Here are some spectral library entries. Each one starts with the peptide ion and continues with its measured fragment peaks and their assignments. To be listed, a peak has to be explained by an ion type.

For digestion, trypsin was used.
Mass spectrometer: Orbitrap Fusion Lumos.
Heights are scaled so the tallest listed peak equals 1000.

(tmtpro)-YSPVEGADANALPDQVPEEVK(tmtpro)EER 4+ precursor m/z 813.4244
175.119 : 41 y1
186.087 : 45 AN internal
187.071 : 36 EG internal
213.086 : 38 PD internal
244.092 : 65 DQ internal
257.124 : 35 ANA internal
326.169 : 38 PVE internal
341.145 : 335 PDQ internal
372.150 : 64 ADAN internal
373.134 : 122 EGAD internal
440.212 : 120 PDQV internal
468.277 : 110 b1
537.299 : 76 b2-H2O
555.309 : 314 b2
586.977 : 35 y12+++
660.359 : 371 y8++
709.892 : 78 y9++
723.436 : 57 a4
751.430 : 483 b4
765.409 : 71 y10-NH3++
773.922 : 133 y10++
831.435 : 68 y11++
879.962 : 1000 y12++
936.502 : 129 y13++
972.022 : 40 y14++
1008.529 : 100 b7
1029.046 : 39 y15++
1123.558 : 84 b8
1194.591 : 41 b9
1302.693 : 33 y8-NH3
1319.712 : 446 y8
1379.674 : 27 b11
1418.785 : 38 y9
1758.922 : 61 y12
Chance of being right: 99%

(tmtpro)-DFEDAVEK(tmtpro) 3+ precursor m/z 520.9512
226.163 : 19 y1++
245.077 : 31 ED internal
281.680 : 71 y2-H2O++
305.214 : 104 cleaved tag
392.145 : 27 FED internal
392.246 : 193 a1
420.242 : 295 b1
451.320 : 514 y1
539.311 : 44 a2
562.352 : 155 y2-H2O
567.310 : 368 b2
580.362 : 753 y2
668.357 : 40 a3
678.343 : 12 b3-H2O
679.431 : 100 y3
696.352 : 241 b3
793.366 : 33 b4-H2O
811.379 : 1000 b4
854.417 : 58 a5
864.406 : 19 b5-H2O
882.416 : 512 b5
981.486 : 13 b6
Chance of being right: 99%

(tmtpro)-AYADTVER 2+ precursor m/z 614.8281
158.093 : 33 y1-NH3
175.119 : 400 y1
201.123 : 21 TV internal
287.135 : 107 y2-NH3
304.161 : 55 y2
305.214 : 43 cleaved tag
348.257 : 51 a1
350.135 : 29 YAD internal
376.252 : 171 b1
386.203 : 22 y3-NH3
403.230 : 59 y3
451.182 : 21 YADT internal
486.267 : 19 y4-H2O
487.250 : 26 y4-NH3
504.277 : 1000 y4
511.319 : 19 a2
539.315 : 120 b2
602.275 : 32 y5-NH3
605.823 : 46 prec-H2O++
610.353 : 116 b3
619.304 : 63 y5
690.341 : 38 y6
725.380 : 476 b4
798.434 : 18 a5
808.416 : 89 b5-H2O
826.427 : 254 b5
853.403 : 116 y7
897.502 : 30 a6
907.489 : 29 b6-H2O
925.497 : 83 b6
1054.529 : 97 b7
Chance of being right: 99%